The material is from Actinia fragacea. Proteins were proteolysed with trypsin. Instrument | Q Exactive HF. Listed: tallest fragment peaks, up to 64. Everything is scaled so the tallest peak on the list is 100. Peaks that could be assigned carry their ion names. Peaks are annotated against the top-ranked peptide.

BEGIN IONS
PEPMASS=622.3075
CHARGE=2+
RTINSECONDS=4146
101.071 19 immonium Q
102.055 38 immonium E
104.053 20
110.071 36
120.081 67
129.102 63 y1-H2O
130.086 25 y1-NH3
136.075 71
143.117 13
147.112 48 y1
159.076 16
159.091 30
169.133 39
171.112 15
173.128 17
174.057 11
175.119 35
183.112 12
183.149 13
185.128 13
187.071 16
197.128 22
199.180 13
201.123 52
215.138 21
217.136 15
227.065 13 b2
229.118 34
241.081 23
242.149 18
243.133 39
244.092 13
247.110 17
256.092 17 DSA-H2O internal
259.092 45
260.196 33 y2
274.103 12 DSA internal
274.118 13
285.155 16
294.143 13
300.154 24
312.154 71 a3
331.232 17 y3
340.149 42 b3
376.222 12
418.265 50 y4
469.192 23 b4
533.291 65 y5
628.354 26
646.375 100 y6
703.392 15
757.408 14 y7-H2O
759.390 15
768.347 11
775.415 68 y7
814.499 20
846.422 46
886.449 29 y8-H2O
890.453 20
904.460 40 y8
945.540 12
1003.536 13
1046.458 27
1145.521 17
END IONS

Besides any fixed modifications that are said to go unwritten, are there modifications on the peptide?
Yes - cyclisation to pyroglutamate on the N-terminus.

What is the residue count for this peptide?
Peptide length = 11 residues.

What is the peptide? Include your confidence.
#1 [Gln->pyro-Glu]-QDIEELDSALK (0.99)

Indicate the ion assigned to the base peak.
Peak m/z 646.375 -> y6: the last 6 residues (LDSALK), charge 1+.